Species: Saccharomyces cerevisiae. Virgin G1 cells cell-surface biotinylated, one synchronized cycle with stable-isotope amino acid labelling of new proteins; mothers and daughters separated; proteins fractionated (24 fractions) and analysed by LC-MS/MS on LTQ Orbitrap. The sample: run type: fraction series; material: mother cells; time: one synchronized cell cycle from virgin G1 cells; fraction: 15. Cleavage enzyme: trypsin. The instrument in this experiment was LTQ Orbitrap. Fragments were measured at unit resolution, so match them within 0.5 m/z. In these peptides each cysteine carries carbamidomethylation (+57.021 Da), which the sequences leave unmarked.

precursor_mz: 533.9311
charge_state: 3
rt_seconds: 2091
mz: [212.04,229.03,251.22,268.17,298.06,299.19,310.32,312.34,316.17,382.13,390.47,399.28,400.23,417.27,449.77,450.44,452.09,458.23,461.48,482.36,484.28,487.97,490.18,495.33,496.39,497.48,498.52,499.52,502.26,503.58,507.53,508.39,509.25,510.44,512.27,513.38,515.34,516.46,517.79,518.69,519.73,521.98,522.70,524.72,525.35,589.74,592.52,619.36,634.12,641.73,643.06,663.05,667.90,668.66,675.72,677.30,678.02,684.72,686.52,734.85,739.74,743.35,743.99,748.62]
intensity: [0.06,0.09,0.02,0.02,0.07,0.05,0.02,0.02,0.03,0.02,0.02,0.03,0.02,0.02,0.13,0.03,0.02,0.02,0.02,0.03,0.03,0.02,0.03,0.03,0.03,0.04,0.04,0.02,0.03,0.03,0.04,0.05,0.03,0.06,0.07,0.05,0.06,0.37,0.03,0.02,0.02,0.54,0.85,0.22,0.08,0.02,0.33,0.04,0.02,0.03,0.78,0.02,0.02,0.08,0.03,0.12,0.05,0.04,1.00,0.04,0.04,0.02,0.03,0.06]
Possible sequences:
* NNSTIGDLCHGIHR(+6.02): high
Modifications: a heavy SILAC label on R14
Molecular formula: C58[13C]6H104N24O22S
Calculated mass: 1598.7679 Da
Share of listed intensity explained: 40%
Bond coverage: 4 of 13
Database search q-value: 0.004
Neutral mass: 1598.771 Da
Residues the ladder does not order: I5-D7, L8-R14
Ion assignments: 449.77: y_7++, 592.52: y_10++, 643.06: y_11++, 686.52: y_12++, 229.03: b_2, 316.17: b_3, 677.30: y_12-H2O++